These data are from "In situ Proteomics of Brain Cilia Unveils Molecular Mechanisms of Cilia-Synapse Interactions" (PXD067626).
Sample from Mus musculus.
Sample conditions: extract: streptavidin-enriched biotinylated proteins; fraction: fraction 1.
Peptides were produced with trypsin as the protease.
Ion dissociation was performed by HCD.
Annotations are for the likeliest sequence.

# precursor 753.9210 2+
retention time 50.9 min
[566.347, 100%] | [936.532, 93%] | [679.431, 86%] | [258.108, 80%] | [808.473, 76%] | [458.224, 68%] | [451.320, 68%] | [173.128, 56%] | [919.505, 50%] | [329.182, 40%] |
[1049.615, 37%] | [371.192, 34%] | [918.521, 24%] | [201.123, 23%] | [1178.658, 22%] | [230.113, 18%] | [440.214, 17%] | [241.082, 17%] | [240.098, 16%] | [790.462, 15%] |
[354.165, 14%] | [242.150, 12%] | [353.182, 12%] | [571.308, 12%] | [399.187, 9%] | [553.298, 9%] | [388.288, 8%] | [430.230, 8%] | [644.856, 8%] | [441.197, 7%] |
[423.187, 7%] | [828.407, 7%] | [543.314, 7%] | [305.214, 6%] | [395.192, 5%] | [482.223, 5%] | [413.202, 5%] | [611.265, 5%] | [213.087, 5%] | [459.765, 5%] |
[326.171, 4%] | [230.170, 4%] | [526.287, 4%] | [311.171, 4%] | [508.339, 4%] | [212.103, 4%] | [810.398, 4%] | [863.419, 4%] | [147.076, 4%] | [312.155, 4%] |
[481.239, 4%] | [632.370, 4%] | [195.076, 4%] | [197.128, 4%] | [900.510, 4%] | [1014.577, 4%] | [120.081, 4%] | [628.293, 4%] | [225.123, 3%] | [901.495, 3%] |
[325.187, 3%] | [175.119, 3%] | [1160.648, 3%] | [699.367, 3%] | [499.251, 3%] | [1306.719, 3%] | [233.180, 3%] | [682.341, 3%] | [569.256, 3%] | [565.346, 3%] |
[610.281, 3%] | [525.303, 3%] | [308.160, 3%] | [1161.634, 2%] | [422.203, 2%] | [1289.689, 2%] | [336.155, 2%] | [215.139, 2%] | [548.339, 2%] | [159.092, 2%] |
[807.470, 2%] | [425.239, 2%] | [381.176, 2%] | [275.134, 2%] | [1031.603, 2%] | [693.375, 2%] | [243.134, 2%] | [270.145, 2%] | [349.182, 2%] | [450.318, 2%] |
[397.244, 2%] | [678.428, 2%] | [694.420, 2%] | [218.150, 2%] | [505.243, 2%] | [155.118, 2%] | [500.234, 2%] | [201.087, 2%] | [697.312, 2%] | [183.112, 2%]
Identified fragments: y2 566.347; y5 936.532; y3 679.431; int(QE) 258.108; y4 808.473; b4 458.224; y1 451.320; a2 173.128; y5-NH3 919.505; b3 329.182; y6 1049.615; int(IQE) 371.192; y5-H2O 918.521; b2 201.123; y7 1178.658; int(QE-CO) 230.113; b4-H2O 440.214; int(QE-H2O) 240.098; y4-H2O 790.462; int(IQ) 242.150; int(IQE-H2O) 353.182; b5 571.308; b5-H2O 553.298; a4 430.230; y8-H2O^2 644.856; b4-NH3 441.197; b7 828.407; a5 543.314; tag ion 305.214; y5-H2O^2 459.765; b3-H2O 311.171; b7-H2O 810.398; b3-NH3 312.155; int(EI-H2O) 225.123; y7-H2O 1160.648; b6 699.367; int(QEIQ) 499.251; y8 1306.719; b6-NH3 682.341; y7-NH3 1161.634; y8-NH3 1289.689; int(EI-CO) 215.139; y2-H2O 548.339; y6-H2O 1031.603; int(EI) 243.134; int(EIQE) 500.234; b2-H2O 183.112
Interpretation: SIQEIQELDK(tmtpro)
Probability correct: 0.99
Not ruled out: none close
Calculated monoisotopic mass: 1505.8262 Da
Share of listed intensity explained: 84%
Cleavages seen: 8 of 9
Protein: Rho GDP-dissociation inhibitor 1 (Arhgdia, Q99PT1)
Location: 34-43